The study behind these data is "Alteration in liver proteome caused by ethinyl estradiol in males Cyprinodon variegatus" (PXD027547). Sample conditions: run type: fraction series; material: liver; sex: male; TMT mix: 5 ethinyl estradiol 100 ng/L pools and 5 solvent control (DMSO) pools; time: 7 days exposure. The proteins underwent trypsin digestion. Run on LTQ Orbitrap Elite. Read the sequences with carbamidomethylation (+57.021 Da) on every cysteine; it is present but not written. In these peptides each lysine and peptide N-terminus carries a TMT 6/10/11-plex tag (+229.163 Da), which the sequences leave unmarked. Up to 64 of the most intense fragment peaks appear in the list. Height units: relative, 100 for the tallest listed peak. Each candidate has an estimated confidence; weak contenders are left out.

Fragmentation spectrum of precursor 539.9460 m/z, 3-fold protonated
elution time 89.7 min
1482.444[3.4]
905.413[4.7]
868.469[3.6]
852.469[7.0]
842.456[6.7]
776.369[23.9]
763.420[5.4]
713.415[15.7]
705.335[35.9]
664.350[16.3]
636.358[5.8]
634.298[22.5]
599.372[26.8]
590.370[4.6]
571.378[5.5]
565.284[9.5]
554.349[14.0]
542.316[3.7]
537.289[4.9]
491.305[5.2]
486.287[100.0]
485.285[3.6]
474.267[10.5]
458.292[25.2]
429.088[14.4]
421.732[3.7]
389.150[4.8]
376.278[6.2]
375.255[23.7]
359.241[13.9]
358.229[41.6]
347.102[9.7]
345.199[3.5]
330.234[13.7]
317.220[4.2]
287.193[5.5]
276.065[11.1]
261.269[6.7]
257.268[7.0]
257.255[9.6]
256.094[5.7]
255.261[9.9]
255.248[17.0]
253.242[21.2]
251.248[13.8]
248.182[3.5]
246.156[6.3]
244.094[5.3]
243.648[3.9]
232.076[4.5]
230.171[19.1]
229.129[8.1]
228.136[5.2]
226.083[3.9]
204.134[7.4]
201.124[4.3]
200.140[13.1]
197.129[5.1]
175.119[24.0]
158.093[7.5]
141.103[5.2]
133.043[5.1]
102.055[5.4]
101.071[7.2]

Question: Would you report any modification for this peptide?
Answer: None.

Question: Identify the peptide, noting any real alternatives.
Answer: GAQINEAACDLAR
Confidence: 0.99

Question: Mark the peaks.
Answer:
- 101.071: immonium Q
- 102.055: immonium E
- 133.043: immonium C(cam)
- 158.093: y1-NH3
- 175.119: y1
- 200.140: internal IN-CO
- 226.083: internal NE-H2O
- 228.136: internal IN
- 229.129: y2-NH3
- 230.171: intact tag
- 232.076: internal AC
- 244.094: internal NE
- 246.156: y2
- 276.065: internal CD
- 287.193: b1
- 330.234: a2
- 347.102: internal ACD
- 358.229: b2
- 359.241: y3
- 389.150: internal CDL
- 458.292: a3
- 474.267: y4
- 486.287: b3
- 571.378: a4
- 599.372: b4
- 634.298: y5
- 705.335: y6
- 713.415: b5
- 776.369: y7
- 842.456: b6
- 905.413: y8

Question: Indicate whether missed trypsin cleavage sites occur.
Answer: No missed cleavages.

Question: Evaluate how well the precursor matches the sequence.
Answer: Compared with the calculated m/z (539.9454), the error amounts to +1.1 ppm.

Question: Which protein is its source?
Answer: Betaine--homocysteine S-methyltransferase 1-like (A0A3Q2CUE2), residues 94 to 106 (shared; other genes: 2).

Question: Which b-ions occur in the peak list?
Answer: b1, b2, b3, b4, b5 and b6.